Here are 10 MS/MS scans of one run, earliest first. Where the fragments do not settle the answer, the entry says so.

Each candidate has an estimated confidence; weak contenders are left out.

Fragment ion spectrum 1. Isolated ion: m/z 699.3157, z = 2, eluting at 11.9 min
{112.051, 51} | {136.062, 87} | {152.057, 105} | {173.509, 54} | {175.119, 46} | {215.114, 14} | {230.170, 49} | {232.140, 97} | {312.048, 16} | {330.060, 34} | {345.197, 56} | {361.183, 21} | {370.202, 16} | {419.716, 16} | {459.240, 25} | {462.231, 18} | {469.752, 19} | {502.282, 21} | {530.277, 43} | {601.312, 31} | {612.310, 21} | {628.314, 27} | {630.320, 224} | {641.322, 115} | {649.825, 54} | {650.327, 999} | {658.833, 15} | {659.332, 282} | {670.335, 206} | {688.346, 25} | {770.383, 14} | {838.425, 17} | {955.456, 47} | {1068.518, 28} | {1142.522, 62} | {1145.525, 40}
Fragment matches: y1 (175.119) | y2-NH3 (215.114) | tag ion (230.170) | y2 (232.140) | b1 (345.197) | y3 (361.183) | b3 (459.240) | y4 (462.231) | a4 (502.282) | b4 (530.277) | b5 (601.312) | y6-H2O (612.310) | y6 (630.320) | parent-H3PO4(2+) (650.327) | b6-H3PO4 (670.335) | y8-H3PO4 (770.383) | b8-H3PO4 (838.425) | y11-H3PO4 (955.456) | b10-H3PO4 (1068.518)
Possible identities:
1) [+229.1629]-DGGAAS[+79.9663]PATEGR, 99%
Modified residues: a TMT 6/10/11-plex tag on the N-terminus and phosphorylation on S6
Source protein: CLIP-associating protein 1 (CLASP1, Q7Z460)
Taxon: Homo sapiens
Neutral mass: 1396.617 Da

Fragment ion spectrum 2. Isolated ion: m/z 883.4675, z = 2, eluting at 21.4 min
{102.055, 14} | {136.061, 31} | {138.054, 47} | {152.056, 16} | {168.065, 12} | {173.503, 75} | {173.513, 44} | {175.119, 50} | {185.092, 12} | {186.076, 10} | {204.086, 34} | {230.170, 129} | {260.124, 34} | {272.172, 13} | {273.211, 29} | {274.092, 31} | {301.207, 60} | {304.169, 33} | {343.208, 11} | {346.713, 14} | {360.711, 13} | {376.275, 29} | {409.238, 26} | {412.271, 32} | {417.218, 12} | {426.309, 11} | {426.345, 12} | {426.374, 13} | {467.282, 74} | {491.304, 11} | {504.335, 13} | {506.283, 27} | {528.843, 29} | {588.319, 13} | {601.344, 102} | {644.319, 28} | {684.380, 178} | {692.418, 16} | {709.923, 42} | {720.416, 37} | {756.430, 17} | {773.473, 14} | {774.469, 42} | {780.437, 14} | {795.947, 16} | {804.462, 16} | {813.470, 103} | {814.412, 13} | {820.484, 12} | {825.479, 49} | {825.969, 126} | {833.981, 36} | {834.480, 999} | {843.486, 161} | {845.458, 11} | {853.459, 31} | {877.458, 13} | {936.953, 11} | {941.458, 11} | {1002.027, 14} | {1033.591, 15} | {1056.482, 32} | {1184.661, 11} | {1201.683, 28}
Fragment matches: y1 (175.119) | SP internal (185.092) | tag ion (230.170) | a1 (273.211) | b1 (301.207) | y3 (343.208) | b3-H3PO4 (467.282) | y12(2+) (601.344) | y14-H3PO4(2+) (684.380) | y8 (780.437) | parent-H3PO4(2+) (834.480) | y10 (1033.591) | y12-NH3 (1184.661) | y12 (1201.683)
Possible identities:
1) [+229.1629]-APS[+79.9663]PAPRPVPGSPAR, 90%
Modified residues: a TMT 6/10/11-plex tag on the N-terminus and phosphorylation on S3
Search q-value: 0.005
Source protein: Rootletin (CROCC, Q5TZA2)
Taxon: Homo sapiens
Neutral mass: 1764.920 Da

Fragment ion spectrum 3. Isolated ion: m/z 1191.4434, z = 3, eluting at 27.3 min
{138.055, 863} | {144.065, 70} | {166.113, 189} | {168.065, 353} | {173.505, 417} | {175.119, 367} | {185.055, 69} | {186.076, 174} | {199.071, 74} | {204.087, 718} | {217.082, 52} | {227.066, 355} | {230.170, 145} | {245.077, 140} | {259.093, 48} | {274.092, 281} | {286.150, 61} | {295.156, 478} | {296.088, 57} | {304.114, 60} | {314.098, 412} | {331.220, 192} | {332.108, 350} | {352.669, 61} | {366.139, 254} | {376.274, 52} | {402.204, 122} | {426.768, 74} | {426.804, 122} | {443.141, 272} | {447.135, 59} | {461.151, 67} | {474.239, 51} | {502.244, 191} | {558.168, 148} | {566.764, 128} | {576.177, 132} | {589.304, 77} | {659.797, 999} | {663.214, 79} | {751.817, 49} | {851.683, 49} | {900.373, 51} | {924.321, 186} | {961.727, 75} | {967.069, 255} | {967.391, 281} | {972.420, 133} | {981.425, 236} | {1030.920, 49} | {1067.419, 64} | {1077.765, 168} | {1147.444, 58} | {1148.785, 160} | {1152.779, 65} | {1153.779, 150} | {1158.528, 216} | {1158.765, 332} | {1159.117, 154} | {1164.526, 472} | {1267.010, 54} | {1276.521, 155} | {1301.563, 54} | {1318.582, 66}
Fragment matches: y2(2+) (166.113) | y1 (175.119) | a2 (217.082) | b2-H2O (227.066) | b2 (245.077) | EE internal (259.093) | y4-H2O(2+) (286.150) | y4(2+) (295.156) | a3 (304.114) | b3-H2O (314.098) | y2 (331.220) | b3 (332.108) | y5(2+) (352.669) | y6(2+) (402.204) | b4-H2O (443.141) | DSED internal (447.135) | b4 (461.151) | y8(2+) (502.244) | b5-H2O (558.168) | y9(2+) (566.764) | b5 (576.177) | y4 (589.304) | y11(2+) (659.797) | b6 (663.214) | y13-H3PO4(2+) (751.817) | b8 (924.321) | y17-H3PO4(2+) (981.425) | y11-NH3 (1301.563) | y11 (1318.582)
Possible identities:
1) [+42.0106]-SDSEDSNFSEEEDSERSS[+79.9663]DGEEAEVDEERR, 35%
2) [+42.0106]-SDSEDSNFSEEEDSERS[+79.9663]SDGEEAEVDEERR, 35%
3) [+42.0106]-SDSEDSNFSEEEDS[+79.9663]ERSSDGEEAEVDEERR, 25%
The doubt is over which residue is modified.
Source protein: Transcription elongation factor SPT5 (SUPT5H, O00267)
Taxon: Homo sapiens
Neutral mass: 3571.308 Da

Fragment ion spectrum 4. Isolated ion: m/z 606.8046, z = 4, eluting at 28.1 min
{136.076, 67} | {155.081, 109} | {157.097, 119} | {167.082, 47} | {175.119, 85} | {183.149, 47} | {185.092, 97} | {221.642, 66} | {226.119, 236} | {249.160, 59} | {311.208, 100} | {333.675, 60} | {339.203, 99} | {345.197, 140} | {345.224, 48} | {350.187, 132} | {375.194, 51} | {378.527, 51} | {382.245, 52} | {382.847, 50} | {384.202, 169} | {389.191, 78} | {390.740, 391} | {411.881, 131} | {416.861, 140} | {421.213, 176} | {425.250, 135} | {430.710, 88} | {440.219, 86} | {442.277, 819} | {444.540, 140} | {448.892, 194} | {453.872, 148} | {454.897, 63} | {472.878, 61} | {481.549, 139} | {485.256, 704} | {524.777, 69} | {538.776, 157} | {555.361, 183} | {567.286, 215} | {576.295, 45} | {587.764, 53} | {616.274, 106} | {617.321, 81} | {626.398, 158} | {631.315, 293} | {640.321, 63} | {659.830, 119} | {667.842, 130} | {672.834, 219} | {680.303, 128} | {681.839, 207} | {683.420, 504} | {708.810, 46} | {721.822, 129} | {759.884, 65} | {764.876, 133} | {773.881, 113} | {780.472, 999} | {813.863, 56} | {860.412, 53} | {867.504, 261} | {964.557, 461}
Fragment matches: PG internal (155.081) | PS-CO internal (157.097) | PS-H2O internal (167.082) | y1 (175.119) | PS internal (185.092) | y4(2+) (221.642) | PGA internal (226.119) | PGAL internal (339.203) | b1 (345.197) | y3 (345.224) | y8(2+) (390.740) | y4-NH3 (425.250) | y4 (442.277) | b11(3+) (453.872) | b3-H3PO4 (485.256) | b9-H3PO4(2+) (538.776) | y5 (555.361) | b10-H3PO4(2+) (567.286) | b9(2+) (587.764) | b10(2+) (616.274) | y6 (626.398) | b11-H3PO4(2+) (631.315) | b11(2+) (680.303) | b12-H3PO4(2+) (681.839) | y7 (683.420) | b12-H2O(2+) (721.822) | b14-H3PO4(2+) (773.881) | y8 (780.472) | b14-H2O(2+) (813.863) | y9 (867.504) | y10 (964.557)
Possible identities:
1) [+229.1629]-DAS[+79.9663]PGRGSHGQTPSPGALPLGR, 95%
Modified residues: a TMT 6/10/11-plex tag on the N-terminus and phosphorylation on S3
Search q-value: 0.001
Source protein: Synapsin-1 (SYN1, P17600)
Taxon: Homo sapiens
Neutral mass: 2423.189 Da

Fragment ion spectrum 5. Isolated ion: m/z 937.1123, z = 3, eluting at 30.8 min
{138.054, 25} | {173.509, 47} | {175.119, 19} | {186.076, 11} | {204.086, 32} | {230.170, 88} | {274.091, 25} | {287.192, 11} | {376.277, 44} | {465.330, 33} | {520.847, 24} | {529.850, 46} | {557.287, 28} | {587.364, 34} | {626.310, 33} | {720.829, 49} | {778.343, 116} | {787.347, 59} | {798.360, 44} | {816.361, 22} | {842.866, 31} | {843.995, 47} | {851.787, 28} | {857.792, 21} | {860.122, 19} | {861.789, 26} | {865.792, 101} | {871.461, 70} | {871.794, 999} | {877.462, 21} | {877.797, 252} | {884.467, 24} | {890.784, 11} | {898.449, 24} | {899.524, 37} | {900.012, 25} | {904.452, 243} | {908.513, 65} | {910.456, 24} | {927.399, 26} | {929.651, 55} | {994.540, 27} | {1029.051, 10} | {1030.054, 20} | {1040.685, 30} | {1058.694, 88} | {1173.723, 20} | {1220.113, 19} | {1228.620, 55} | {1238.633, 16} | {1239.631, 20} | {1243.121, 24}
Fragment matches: tag ion (230.170) | b1 (287.192) | y1 (376.277) | y4(2+) (465.330) | y5-H2O(2+) (520.847) | y5(2+) (529.850) | b5-H3PO4 (557.287) | y6(2+) (587.364) | y10(2+) (843.995) | parent-H3PO4(3+) (904.452) | y11(2+) (908.513) | y4 (929.651) | y13(2+) (994.540) | y14-H3PO4(2+) (1029.051) | y5-H2O (1040.685) | y5 (1058.694) | y6 (1173.723)
Possible identities:
1) [+229.1629]-GSGGS[+79.9663]S[+79.9663]GDELREDDEPVK[+229.1629]K[+229.1629], 55%
2) [+229.1629]-GS[+79.9663]GGSS[+79.9663]GDELREDDEPVK[+229.1629]K[+229.1629], 45%
The doubt is over which residue is modified.
Source protein: Hepatoma-derived growth factor-related protein 2 (HDGFL2, Q7Z4V5)
Taxon: Homo sapiens
Neutral mass: 2808.315 Da

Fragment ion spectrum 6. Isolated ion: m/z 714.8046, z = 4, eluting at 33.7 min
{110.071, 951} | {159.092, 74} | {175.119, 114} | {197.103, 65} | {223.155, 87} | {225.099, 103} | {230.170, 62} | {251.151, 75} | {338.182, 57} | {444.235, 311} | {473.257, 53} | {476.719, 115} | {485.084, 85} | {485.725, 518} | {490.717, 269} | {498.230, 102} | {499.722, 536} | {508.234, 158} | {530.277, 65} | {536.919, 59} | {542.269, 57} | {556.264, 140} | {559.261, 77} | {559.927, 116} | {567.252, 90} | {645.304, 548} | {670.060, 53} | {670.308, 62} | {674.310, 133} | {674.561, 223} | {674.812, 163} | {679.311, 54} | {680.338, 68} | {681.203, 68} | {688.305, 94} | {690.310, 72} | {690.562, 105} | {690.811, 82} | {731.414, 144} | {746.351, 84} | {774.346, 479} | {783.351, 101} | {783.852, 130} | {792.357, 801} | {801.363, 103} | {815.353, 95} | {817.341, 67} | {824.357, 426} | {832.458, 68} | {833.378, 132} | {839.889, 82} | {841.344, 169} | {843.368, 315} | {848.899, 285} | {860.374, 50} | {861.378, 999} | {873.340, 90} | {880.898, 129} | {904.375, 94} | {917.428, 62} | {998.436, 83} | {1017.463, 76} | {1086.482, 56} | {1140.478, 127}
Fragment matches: immonium H (110.071) | immonium W (159.092) | y1 (175.119) | SH-CO internal (197.103) | HL-CO internal (223.155) | SH internal (225.099) | tag ion (230.170) | HL internal (251.151) | SHL internal (338.182) | y3-CH4SO (444.235) | b2 (473.257) | b7-H2O(2+) (490.717) | PERD internal (498.230) | b7(2+) (499.722) | y3 (508.234) | b3 (530.277) | b12(3+) (536.919) | b8(2+) (556.264) | y4-CH4SO (559.261) | b4 (645.304) | y5-CH4SO (688.305) | parent-H3PO4(4+) (690.310) | parent-H3PO4(4+) isotope (690.562) | parent-H3PO4(4+) 2nd isotope (690.811) | a5 (746.351) | b5 (774.346) | y13-H3PO4(2+) (824.357) | a6 (833.378) | y13-CH4SO(2+) (841.344) | b6-H2O (843.368) | b6 (861.378) | y13(2+) (873.340) | y14-H3PO4(2+) (880.898) | b7 (998.436)
Possible identities:
1) [+229.1629]-ENGDESHLPERDSLS[+79.9663]EEDWM[+15.9949]R, 60%
2) [+229.1629]-ENGDESHLPERDS[+79.9663]LSEEDWM[+15.9949]R, 35%
The doubt is over which residue is modified.
Source protein: Secretogranin-2 (SCG2, P13521)
Taxon: Homo sapiens
Neutral mass: 2855.189 Da

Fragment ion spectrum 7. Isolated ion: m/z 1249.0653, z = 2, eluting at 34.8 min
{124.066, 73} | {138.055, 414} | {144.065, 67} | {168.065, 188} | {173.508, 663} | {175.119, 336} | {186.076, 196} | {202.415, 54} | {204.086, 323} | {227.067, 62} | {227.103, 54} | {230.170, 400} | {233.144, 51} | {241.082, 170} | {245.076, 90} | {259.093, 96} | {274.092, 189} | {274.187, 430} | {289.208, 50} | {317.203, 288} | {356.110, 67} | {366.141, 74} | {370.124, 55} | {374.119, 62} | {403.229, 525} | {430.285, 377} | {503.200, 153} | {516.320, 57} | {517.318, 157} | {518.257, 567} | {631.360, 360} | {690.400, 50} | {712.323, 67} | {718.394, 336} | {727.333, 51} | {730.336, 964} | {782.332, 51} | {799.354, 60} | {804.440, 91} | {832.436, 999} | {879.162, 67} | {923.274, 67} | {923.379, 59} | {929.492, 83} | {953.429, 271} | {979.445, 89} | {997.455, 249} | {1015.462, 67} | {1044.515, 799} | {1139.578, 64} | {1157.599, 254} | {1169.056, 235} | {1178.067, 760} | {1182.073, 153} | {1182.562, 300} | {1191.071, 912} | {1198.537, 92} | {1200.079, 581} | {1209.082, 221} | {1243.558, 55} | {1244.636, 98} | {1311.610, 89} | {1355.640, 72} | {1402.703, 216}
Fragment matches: y1 (175.119) | DE-H2O internal (227.067) | tag ion (230.170) | DE internal (245.076) | y2 (274.187) | a1 (289.208) | b1 (317.203) | y3 (403.229) | b2 (430.285) | b3 (517.318) | y4 (518.257) | b4 (631.360) | a5 (690.400) | y6-H2O (712.323) | b5 (718.394) | y6 (730.336) | y7-H3PO4 (799.354) | a6 (804.440) | b6 (832.436) | b7 (929.492) | y9-H3PO4 (997.455) | b8 (1044.515) | b9 (1157.599) | parent-H3PO4(2+) (1200.079) | b10 (1244.636) | y13-H3PO4 (1355.640) | b12 (1402.703)
Possible identities:
1) [+229.1629]-SLSNSNPDISGTPTS[+79.9663]PDDEVR, 98%
Modified residues: a TMT 6/10/11-plex tag on the N-terminus and phosphorylation on S15
Source protein: Dedicator of cytokinesis protein 7 (DOCK7, Q96N67)
Taxon: Homo sapiens
Neutral mass: 2496.116 Da

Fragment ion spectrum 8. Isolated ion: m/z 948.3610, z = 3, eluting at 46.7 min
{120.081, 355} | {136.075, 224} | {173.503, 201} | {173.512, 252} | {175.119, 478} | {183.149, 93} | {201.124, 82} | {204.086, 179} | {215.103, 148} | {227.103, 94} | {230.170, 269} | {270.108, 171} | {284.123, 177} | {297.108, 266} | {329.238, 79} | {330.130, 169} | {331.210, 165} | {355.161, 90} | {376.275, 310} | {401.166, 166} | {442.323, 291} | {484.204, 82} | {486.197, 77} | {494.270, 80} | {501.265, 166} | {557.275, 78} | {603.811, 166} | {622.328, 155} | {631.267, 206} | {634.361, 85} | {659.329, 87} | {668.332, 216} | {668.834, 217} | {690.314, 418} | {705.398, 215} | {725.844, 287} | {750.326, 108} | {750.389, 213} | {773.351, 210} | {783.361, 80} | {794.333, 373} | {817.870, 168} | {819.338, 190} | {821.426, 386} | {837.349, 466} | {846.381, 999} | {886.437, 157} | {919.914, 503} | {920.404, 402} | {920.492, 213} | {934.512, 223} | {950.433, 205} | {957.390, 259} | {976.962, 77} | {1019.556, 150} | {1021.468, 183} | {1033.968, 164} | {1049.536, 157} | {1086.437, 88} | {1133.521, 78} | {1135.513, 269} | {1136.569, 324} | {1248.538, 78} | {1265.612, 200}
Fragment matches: immonium Y (136.075) | y1 (175.119) | tag ion (230.170) | b3-CH4SO (557.275) | y5-H3PO4 (631.267) | b5-CH4SO (773.351) | y6-H3PO4 (794.333) | b5-H2O (819.338) | b5 (837.349) | b6-CH4SO (886.437) | b6 (950.433) | y7-H3PO4 (957.390) | b7 (1021.468) | y8-H3PO4 (1086.437) | b8 (1135.513)
Possible identities:
1) [+229.1629]-EM[+15.9949]DESLANLS[+79.9663]EDEYYS[+79.9663]EEER, 99%
Modified residues: a TMT 6/10/11-plex tag on the N-terminus, oxidation on M2, phosphorylation on S10 and phosphorylation on S16
Source protein: Lysine-specific histone demethylase 1A (KDM1A, O60341)
Taxon: Homo sapiens
Neutral mass: 2842.061 Da

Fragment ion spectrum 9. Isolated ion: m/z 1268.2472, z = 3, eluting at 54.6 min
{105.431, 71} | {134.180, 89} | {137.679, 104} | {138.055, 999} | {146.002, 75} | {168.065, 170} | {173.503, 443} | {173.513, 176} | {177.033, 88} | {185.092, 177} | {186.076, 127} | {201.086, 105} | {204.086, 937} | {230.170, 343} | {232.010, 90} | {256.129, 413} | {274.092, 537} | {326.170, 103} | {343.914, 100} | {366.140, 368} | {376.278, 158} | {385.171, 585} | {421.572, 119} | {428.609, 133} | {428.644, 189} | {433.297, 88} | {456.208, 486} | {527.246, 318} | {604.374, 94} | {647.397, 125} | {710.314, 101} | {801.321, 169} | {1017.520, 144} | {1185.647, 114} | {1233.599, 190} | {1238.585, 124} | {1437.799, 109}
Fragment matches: b2 (185.092) | tag ion (230.170) | b3 (256.129) | y1 (376.278) | b4 (385.171) | b5 (456.208) | b6 (527.246) | y4-CH4SO (647.397) | b8 (801.321)
Possible identities:
1) [+42.0106]-AAAEAANC[+57.0215]IMEVSC[+57.0215]GQAESSEK[+229.1629]PNAEDM[+15.9949]TSK[+229.1629], 45%
2) [+42.0106]-AAAEAANC[+57.0215]IM[+15.9949]EVSC[+57.0215]GQAESSEK[+229.1629]PNAEDMTSK[+229.1629], 15%
The doubt is over which residue is modified.
Neutral mass: 3801.720 Da

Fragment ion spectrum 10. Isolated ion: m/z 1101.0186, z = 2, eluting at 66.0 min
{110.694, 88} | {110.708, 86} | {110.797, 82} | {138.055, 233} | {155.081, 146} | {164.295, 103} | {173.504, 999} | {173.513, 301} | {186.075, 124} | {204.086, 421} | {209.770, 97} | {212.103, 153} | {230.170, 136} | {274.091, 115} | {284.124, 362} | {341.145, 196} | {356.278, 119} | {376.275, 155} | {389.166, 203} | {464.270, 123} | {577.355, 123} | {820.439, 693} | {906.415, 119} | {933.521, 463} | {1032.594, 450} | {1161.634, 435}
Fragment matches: GPG internal (212.103) | tag ion (230.170) | PGE internal (284.124) | GPGE internal (341.145) | y4 (389.166) | b2 (464.270) | b3 (577.355) | b5 (820.439) | b6 (933.521) | b7 (1032.594) | b8 (1161.634)
Possible identities:
1) [+229.1629]-AYLQDLVEGM[+15.9949]DFQGPGES, 90%
Modified residues: a TMT 6/10/11-plex tag on the N-terminus and oxidation on M10
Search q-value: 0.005
Source protein: Interferon regulatory factor 3 (IRF3, Q14653)
Taxon: Homo sapiens
Neutral mass: 2200.023 Da

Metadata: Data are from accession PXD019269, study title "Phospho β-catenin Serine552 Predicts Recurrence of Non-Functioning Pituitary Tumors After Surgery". Sample: Homo sapiens. Experimental condition: material: pituitary tumour tissue; clinical group: non-functioning pituitary tumour; extract: TiO2 phosphopeptide enrichment; tmt channels: non-invasive/non-recurrent (126), invasive (127, 129), recurrent (130); fraction: bRPLC fraction 8. The digestion used trypsin. Mass spectrometer: LTQ Orbitrap. Fragmentation method: HCD.